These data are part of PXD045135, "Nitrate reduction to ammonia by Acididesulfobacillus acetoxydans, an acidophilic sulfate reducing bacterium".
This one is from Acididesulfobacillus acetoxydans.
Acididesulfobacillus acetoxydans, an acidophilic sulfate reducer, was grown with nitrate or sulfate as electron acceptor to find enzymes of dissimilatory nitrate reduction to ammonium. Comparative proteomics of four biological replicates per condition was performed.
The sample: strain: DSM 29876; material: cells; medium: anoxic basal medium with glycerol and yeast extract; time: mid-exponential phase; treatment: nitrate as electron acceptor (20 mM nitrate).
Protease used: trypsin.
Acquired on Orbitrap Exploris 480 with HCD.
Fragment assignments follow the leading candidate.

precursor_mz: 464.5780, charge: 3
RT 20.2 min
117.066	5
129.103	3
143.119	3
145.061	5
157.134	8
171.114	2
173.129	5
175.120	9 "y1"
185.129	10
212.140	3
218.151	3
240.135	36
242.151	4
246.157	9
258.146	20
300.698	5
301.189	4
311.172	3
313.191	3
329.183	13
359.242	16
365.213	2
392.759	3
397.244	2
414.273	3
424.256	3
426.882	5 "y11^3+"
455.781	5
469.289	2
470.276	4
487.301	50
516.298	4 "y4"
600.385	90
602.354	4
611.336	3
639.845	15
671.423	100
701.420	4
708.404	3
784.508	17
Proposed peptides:
  LPGIQDDHPLMR (tentative)
Measured neutral mass: 1390.712 Da
Probable second peptide in the scan: GSLALQIAR/2 at m/z 464.79, with 145.061 b2; 246.157 y2; 258.146 b3; 329.183 b4; 359.242 y3; 487.301 y4; 600.385 y5; 671.423 y6; 784.508 y7